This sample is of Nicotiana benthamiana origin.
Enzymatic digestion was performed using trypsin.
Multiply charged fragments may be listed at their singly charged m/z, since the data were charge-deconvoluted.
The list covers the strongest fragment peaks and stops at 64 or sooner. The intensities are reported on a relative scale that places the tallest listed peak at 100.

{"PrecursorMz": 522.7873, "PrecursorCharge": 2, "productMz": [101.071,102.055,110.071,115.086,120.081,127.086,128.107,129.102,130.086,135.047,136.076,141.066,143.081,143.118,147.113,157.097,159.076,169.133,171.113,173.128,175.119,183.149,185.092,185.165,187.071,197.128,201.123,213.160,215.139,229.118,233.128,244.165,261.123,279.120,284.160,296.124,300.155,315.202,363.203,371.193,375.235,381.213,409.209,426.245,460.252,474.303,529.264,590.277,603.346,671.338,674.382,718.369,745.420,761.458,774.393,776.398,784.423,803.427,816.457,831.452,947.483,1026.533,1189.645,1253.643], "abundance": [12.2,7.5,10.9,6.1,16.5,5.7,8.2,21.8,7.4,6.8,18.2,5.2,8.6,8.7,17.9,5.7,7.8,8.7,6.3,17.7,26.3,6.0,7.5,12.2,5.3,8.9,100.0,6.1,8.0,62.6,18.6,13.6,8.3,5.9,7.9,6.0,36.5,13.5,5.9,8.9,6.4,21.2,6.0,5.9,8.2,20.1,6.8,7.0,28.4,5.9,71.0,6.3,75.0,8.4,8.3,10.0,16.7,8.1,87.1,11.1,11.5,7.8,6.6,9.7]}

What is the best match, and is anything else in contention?
DLAAAEVSIR
Confidence in the match: 99%
Next best: none

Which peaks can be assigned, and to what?
201.123 a2; 816.457 y8; 745.420 y7; 674.382 y6; 229.118 b2; 300.155 b3; 603.346 y5; 175.119 y1; 474.303 y4; 371.193 b4; 143.081 AA internal; 102.055 immonium E; 375.235 y3; 115.086 AA-CO internal

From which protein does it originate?
DNA polymerase V-like (LOC104237884, A0A1U7XLC3, Nicotiana sylvestris), residues 105 to 114; the same sequence is also encoded elsewhere (other genes: 2).